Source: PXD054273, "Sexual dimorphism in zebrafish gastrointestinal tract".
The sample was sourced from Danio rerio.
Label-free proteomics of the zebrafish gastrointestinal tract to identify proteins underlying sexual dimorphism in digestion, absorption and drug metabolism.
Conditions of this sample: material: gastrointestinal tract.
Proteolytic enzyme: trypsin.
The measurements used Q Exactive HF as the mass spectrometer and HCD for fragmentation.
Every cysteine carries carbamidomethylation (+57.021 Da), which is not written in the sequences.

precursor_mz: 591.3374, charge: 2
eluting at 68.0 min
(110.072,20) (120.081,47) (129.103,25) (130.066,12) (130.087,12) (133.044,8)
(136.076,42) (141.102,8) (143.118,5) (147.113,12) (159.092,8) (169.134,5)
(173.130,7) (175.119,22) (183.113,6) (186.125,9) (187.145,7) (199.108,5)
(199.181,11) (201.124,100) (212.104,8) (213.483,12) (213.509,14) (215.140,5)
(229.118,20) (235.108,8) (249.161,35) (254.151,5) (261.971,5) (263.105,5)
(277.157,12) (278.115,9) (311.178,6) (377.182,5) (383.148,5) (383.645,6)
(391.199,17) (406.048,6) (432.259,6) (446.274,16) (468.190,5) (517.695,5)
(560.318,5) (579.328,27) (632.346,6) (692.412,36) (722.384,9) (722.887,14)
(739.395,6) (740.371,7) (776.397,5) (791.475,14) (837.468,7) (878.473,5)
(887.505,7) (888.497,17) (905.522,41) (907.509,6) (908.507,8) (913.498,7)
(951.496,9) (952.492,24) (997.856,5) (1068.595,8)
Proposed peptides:
- IYNVLFSAVR | 0.99
Precursor mass error: -0.2 ppm
Matched intensity: 39%
Bonds covered: 7 of 9
Precursor neutral mass: 1180.660 Da
Peak identities:
120.081 Imm-F
136.076 Imm-Y
175.119 y(1)
249.161 a(2)
277.157 b(2)
377.182 internal YNV
391.199 b(3)
432.259 y(4)
579.328 y(5)
692.412 y(6)
791.475 y(7)
887.505 y(8)-H2O
888.497 y(8)-NH3
905.522 y(8)
1068.595 y(9)